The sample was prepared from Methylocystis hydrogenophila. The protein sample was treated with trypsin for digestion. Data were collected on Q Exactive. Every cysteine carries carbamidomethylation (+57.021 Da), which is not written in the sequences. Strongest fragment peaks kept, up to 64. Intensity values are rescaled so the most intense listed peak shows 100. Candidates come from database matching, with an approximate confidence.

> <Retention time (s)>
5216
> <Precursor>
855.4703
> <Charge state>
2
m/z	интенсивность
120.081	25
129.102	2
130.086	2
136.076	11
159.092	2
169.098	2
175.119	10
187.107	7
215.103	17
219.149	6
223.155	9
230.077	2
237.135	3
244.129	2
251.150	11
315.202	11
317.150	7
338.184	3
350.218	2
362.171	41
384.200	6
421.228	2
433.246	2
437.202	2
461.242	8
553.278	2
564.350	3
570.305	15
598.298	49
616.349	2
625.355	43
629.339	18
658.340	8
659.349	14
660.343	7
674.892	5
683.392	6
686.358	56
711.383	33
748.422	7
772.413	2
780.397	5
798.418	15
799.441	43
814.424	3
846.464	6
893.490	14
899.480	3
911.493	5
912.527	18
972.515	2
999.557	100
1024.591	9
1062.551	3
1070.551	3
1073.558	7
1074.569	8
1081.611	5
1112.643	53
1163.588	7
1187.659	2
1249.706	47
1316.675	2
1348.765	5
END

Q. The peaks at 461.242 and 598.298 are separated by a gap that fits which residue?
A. For a gap of 137.056, the match is histidine (H), with residue mass 137.059.

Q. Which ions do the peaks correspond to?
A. [(175.12, "y1"), (629.34, "y6"), (686.36, "y7"), (799.44, "y8"), (912.53, "y9"), (999.56, "y10"), (1112.64, "y11"), (1249.71, "y12"), (625.36, "y12^2"), (1348.77, "y13"), (674.89, "y13^2"), (748.42, "y14^2"), (215.10, "b2"), (362.17, "b3"), (461.24, "b4"), (598.30, "b5"), (711.38, "b6"), (798.42, "b7"), (911.49, "b8"), (1024.59, "b9"), (1081.61, "b10"), (616.35, "y12-18^2"), (780.40, "b7-18"), (893.49, "b8-18"), (187.11, "a2"), (433.25, "a4"), (570.31, "a5"), (683.39, "a6"), (846.46, "precursor-18^2"), (223.16, "int. HI-28"), (237.14, "int. VH"), (244.13, "int. SGV"), (251.15, "int. HI"), (338.18, "int. HIS"), (350.22, "int. VHI"), (384.20, "int. FVH"), (120.08, "immonium F")]

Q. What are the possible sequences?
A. DVFVHISILGPSGVNR
Estimated probability: 99%

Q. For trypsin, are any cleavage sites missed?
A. No site was missed.

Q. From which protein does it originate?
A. Cold-shock protein (LMG27198_23040, A0A9W6GUI4, Methylocystis echinoides), residues 184 to 199; number of other genes with the same peptide: 1.